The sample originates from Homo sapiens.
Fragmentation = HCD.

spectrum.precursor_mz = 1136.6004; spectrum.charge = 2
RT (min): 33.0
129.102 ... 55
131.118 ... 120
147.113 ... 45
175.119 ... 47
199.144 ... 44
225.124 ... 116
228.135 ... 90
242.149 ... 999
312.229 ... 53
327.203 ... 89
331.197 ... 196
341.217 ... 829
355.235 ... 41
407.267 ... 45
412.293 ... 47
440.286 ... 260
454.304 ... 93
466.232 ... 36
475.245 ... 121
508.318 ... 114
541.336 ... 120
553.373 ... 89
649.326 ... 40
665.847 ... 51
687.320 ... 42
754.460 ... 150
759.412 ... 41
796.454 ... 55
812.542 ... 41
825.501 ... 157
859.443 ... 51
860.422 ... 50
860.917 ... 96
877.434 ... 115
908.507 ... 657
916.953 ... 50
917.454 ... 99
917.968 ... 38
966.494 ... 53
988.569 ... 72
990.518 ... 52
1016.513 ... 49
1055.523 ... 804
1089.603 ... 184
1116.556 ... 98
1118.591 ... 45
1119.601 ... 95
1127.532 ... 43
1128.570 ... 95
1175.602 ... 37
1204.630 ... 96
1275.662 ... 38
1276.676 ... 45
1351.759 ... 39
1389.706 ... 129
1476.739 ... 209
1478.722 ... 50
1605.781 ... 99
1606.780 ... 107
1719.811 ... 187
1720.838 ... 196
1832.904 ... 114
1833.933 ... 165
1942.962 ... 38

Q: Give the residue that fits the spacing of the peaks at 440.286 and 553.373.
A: That is a gap of 113.087, so it matches leucine or isoleucine (L/I) (residue mass 113.084).

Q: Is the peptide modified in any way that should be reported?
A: No, nothing to report.

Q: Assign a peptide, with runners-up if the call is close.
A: LQVVLNESNADTYAGRPLPSK
How sure: 99%

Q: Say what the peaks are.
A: [(129.102, "y1-H2O"), (147.113, "y1"), (199.144, "int VV"), (225.124, "b2-NH3"), (228.135, "int QV"), (242.149, "b2"), (312.229, "int VVL"), (327.203, "int QVV"), (331.197, "y3"), (341.217, "b3"), (412.293, "a4"), (440.286, "b4"), (541.336, "y5"), (553.373, "b5"), (754.460, "y7"), (796.454, "b7"), (825.501, "y8"), (860.422, "y16 2+"), (860.917, "y16 2+ isotope"), (916.953, "y17 2+"), (917.454, "y17 2+ isotope"), (966.494, "y18 2+"), (988.569, "y9"), (1089.603, "y10"), (1204.630, "y11"), (1275.662, "y12"), (1276.676, "y12 isotope"), (1389.706, "y13"), (1476.739, "y14"), (1605.781, "y15"), (1606.780, "y15 isotope"), (1719.811, "y16"), (1832.904, "y17")]

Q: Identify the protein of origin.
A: Structural maintenance of chromosomes flexible hinge domain-containing protein 1 (SMCHD1, A6NHR9), residues 792 to 812.

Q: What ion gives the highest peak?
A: The peak at m/z 242.149 belongs to b2, i.e. the first 2 residues (LQ), charge 1+.